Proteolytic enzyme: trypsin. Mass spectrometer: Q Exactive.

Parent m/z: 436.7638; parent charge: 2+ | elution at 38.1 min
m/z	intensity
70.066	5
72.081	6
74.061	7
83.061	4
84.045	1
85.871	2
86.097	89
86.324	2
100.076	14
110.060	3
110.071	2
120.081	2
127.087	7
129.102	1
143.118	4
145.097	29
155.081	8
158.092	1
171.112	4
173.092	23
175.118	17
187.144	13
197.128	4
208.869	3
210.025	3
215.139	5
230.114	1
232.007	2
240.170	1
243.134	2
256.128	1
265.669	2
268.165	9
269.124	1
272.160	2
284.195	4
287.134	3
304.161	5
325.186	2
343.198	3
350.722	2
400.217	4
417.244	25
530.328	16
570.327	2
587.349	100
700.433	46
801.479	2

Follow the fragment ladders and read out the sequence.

Taking the precursor at m/z 436.7638 with its charge of 2+, we get a neutral mass of 871.513 Da.

y ions read from the C-terminal end; the starting point is water plus a proton (19.018):
y1 175.118: +156.100 = R
y2 304.161: +129.043 = E
y3 417.244: +113.083 = L/I
y4 530.328: +113.084 = L/I
y5 587.349: +57.021 = G
y6 700.433: +113.084 = L/I
y7 801.479: +101.046 = T
Remainder from the last y ion to MH+: 71.04 = A

b ladder from the N-terminus, baseline proton = 1.007:
b2 173.092: +172.085 = maybe A + T; order not shown
b4 343.198: +170.106 = maybe A + V, or G + L/I; order not shown

The peptide matched here is ATLGILER; its mass is calculated as 871.513 Da. These steps cannot tell L from I.

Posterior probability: 99%
Peak annotations: 175.118 is y1; 304.161 is y2; 417.244 is y3; 530.328 is y4; 265.669 is y4^2; 587.349 is y5; 700.433 is y6; 350.722 is y6^2; 801.479 is y7; 173.092 is b2; 343.198 is b4; 158.092 is y1-NH3; 287.134 is y2-NH3; 400.217 is y3-NH3; 570.327 is y5-NH3; 155.081 is b2-H2O; 268.165 is b3-H2O; 325.186 is b4-H2O; 145.097 is a2; 143.118 is internal LG-CO; 171.112 is internal LG; 187.144 is internal TL-CO; 197.128 is internal TL-H2O; 215.139 is internal TL; 243.134 is internal LE; 272.160 is internal TLG; 284.195 is internal LGI; 74.061 is T immonium; 84.045 is E-H2O immonium; 86.097 is L/I immonium